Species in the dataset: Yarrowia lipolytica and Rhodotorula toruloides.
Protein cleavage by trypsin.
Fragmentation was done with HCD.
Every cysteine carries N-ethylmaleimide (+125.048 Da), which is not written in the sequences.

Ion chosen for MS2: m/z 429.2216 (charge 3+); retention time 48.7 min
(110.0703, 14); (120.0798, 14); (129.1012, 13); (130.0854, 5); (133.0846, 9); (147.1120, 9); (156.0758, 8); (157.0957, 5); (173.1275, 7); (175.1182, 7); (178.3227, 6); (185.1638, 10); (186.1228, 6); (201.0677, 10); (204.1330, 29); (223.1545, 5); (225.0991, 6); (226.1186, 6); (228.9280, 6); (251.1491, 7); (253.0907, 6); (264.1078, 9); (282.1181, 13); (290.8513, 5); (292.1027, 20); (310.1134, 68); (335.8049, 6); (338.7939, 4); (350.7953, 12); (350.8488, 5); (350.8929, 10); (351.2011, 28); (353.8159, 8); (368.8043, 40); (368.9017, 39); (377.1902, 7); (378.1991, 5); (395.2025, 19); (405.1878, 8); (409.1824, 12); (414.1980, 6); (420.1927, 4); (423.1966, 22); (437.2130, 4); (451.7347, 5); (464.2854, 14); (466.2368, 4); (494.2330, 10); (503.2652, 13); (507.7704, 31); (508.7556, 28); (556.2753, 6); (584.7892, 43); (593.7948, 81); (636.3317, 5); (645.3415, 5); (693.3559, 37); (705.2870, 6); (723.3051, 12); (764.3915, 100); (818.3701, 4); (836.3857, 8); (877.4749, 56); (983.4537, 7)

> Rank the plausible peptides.
VGDHIAGGDIFGK (confident, 99%)

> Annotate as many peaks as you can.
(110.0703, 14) Imm-H; (120.0798, 14) Imm-F; (129.1012, 13) a2; (130.0854, 5) y1-NH3; (133.0846, 9) ?; (147.1120, 9) y1; (156.0758, 8) ?; (157.0957, 5) b2; (173.1275, 7) ?; (175.1182, 7) ?; (178.3227, 6) ?; (185.1638, 10) ?; (186.1228, 6) y2-H2O; (201.0677, 10) ?; (204.1330, 29) y2; (223.1545, 5) int. HI-CO; (225.0991, 6) int. DH-CO; (226.1186, 6) ?; (228.9280, 6) ?; (251.1491, 7) int. HI; (253.0907, 6) int. DH; (264.1078, 9) ?; (282.1181, 13) ?; (290.8513, 5) ?; (292.1027, 20) ?; (310.1134, 68) int. GDH; (335.8049, 6) ?; (338.7939, 4) ?; (350.7953, 12) ?; (350.8488, 5) ?; (350.8929, 10) ?; (351.2011, 28) y3; (353.8159, 8) ?; (368.8043, 40) ?; (368.9017, 39) ?; (377.1902, 7) y11^3; (378.1991, 5) ?; (395.2025, 19) ?; (405.1878, 8) ?; (409.1824, 12) b4; (414.1980, 6) ?; (420.1927, 4) ?; (423.1966, 22) int. GDHI; (437.2130, 4) int. DHIA; (451.7347, 5) ?; (464.2854, 14) y4; (466.2368, 4) ?; (494.2330, 10) ?; (503.2652, 13) ?; (507.7704, 31) y10^2; (508.7556, 28) ?; (556.2753, 6) y11-H2O^2; (584.7892, 43) y12-H2O^2; (593.7948, 81) y12^2; (636.3317, 5) y6; (645.3415, 5) ?; (693.3559, 37) y7; (705.2870, 6) ?; (723.3051, 12) ?; (764.3915, 100) y8; (818.3701, 4) ?; (836.3857, 8) ?; (877.4749, 56) y9; (983.4537, 7) ?